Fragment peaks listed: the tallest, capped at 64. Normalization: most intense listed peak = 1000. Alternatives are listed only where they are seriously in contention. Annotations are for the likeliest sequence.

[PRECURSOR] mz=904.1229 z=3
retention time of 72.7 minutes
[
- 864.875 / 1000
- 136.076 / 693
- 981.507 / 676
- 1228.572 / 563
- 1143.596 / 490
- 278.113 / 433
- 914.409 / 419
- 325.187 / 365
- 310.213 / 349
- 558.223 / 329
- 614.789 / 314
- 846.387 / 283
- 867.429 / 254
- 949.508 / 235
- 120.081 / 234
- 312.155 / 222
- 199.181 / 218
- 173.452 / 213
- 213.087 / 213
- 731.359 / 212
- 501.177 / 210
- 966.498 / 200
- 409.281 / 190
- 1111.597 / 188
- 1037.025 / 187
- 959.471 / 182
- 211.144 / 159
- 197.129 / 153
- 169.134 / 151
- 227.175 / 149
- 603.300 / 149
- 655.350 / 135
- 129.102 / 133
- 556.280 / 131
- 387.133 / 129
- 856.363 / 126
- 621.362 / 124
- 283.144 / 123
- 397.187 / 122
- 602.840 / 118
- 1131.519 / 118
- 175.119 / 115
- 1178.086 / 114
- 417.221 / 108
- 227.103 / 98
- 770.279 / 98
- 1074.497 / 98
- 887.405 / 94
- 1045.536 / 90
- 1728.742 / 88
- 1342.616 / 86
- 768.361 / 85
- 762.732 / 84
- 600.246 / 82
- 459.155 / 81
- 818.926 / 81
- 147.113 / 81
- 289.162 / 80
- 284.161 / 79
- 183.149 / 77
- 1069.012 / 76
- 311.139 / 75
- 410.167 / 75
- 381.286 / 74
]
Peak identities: 147.113 y1+, 602.840 y10++, 818.926 y14++, 981.507 y17++, 1045.536 y18++, 1143.596 y20++, 278.113 b3+, 129.102 y1-H2O+, 867.429 y15-H2O++, 949.508 y17-CH4SO++, 1037.025 y18-NH3++, 1111.597 y20-CH4SO++, 325.187 PVQ internal, 120.081 immonium F, 136.076 immonium Y
Matches: {"GGYFPVQPIDSMVDLRAEM[Oxidation]VQTLK": "fairly high, 85%", "GGYFPVQPIDSM[Oxidation]VDLRAEMVQTLK": "very low, 5%"}
The peaks do not settle the modification site.
Mass error: -1.4 ppm
Share of listed intensity explained: 33%
From protein: Glutamine synthetase (glnA, A0AA86E056)
Protein positions: 184-207
Organism: Sulfurospirillum multivorans
Neutral mass: 2709.347 Da
Stretches of unproven order: G1-Y3, P5-V6, P8-D10, S11-D14, L15-L23

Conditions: Organisms in this study: Sulfurospirillum multivorans and Sulfurospirillum cavolei NBRC 109482. The sample: material: cells; extract: crude extract, short SDS gel cleanup. The enzyme used for digestion was trypsin. MS/MS on Orbitrap Fusion, fragmentation by HCD.